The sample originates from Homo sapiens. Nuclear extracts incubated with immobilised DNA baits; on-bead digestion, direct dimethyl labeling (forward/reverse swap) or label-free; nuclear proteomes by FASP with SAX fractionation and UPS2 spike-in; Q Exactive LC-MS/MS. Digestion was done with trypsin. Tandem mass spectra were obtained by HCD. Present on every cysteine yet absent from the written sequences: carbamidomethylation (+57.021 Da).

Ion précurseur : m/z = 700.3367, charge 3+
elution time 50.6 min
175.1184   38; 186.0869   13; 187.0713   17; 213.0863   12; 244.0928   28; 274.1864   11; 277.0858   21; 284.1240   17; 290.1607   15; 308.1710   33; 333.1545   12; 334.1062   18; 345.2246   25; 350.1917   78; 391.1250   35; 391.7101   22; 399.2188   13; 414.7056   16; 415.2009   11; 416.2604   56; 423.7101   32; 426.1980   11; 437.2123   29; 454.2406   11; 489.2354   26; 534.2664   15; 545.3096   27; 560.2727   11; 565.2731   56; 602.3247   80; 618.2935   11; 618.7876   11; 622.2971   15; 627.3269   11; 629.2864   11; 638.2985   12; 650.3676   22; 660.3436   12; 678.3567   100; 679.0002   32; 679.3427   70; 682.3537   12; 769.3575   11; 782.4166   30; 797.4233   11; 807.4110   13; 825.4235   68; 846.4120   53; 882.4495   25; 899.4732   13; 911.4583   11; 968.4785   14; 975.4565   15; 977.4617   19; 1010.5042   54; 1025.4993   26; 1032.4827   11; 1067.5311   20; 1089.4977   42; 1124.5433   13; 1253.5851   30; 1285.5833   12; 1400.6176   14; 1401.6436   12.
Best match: GLHEQIFGQGGEM[Oxidation]PGEAAVR (confidence 99%)
Mods: oxidation on M13
Theoretical neutral mass: 2097.9902 Da
Mass error: -0.9 ppm
Matched intensity: 83%
Protein: DNA polymerase subunit gamma-1 (POLG, P54098)
Protein's organism: Homo sapiens
Measured neutral mass: 2097.988 Da
Residues whose order the peaks leave open: G1-H3
Peak annotations:
* 175.12 = y1
* 186.09 = int(GQ)
* 187.07 = int(GE)
* 244.09 = int(GGE)
* 274.19 = y2
* 277.09 = int(EM[Oxidation])
* 284.12 = int(PGE)
* 290.16 = b3-H2O
* 308.17 = b3
* 333.15 = int(FGQ)
* 334.11 = int(GEM[Oxidation])
* 345.22 = y3
* 350.19 = y7++
* 391.13 = int(GGEM[Oxidation])
* 391.71 = y8-CH4SO++
* 414.71 = y8-H2O++
* 415.20 = y8-NH3++
* 416.26 = y4
* 423.71 = y8++
* 426.20 = int(PGEAA)
* 437.21 = b4
* 534.27 = b10++
* 545.31 = y5
* 565.27 = b5
* 602.32 = y6
* 618.29 = b12-H2O++
* 618.79 = b12-NH3++
* 629.29 = y13-NH3++
* 660.34 = b6-H2O
* 678.36 = b6
* 679.00 = parent-CH4SO+++
* 682.35 = y7-NH3
* 782.42 = y8-CH4SO
* 807.41 = b7-H2O
* 825.42 = b7
* 846.41 = y8
* 882.45 = b8
* 911.46 = y9-CH4SO
* 968.48 = y10-CH4SO
* 975.46 = y9
* 1010.50 = b9
* 1025.50 = y11-CH4SO
* 1032.48 = y10
* 1067.53 = b10
* 1089.50 = y11
* 1124.54 = b11
* 1253.59 = b12
* 1400.62 = b13